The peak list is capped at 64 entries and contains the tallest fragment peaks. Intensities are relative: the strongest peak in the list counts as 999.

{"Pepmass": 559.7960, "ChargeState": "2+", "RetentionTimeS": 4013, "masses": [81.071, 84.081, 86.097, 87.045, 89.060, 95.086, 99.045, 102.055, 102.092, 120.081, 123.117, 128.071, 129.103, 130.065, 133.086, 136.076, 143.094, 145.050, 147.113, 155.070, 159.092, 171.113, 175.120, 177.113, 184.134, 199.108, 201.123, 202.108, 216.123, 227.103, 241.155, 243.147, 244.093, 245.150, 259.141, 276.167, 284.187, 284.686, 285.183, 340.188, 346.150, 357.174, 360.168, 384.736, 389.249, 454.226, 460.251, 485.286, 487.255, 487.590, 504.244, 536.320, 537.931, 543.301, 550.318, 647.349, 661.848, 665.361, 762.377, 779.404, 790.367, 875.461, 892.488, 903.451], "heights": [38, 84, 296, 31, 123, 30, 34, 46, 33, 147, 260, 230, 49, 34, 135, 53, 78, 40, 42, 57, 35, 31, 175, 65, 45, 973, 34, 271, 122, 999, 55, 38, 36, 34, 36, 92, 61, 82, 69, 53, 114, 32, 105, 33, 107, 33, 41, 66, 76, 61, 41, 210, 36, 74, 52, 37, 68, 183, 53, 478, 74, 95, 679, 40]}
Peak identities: 175.120 -> y1 +R | 276.167 -> y2 +T | 389.249 -> y3 +L | 536.320 -> y4 +F | 665.361 -> y5 +E | 779.404 -> y6 +N | 892.488 -> y7 +L | 227.103 -> b2 +[Delta:H(2)C(2)]-AE | 340.188 -> b3 +L | 454.226 -> b4 +N | 259.141 -> y2-NH3 | 647.349 -> y5-H2O | 762.377 -> y6-NH3 | 875.461 -> y7-NH3 | 199.108 -> a2 | 244.093 -> int. NE | 357.174 -> int. ELN | 504.244 -> int. LNEF | 86.097 -> imm. L/I | 102.055 -> imm. E | 120.081 -> imm. F
Putative peptide: [Delta:H(2)C(2)]-AELNEFLTR
Est. probability: 85%
Alternatives: anything else, 15%
Modifications: an acetaldehyde adduct on the N-terminus
Mass error: +0.6 ppm
Explained intensity: 60%
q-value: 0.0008

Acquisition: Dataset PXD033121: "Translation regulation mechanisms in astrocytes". Material from Mus musculus was analysed. Enzyme: trypsin. MS2 spectra: HCD, acquired on Q Exactive HF.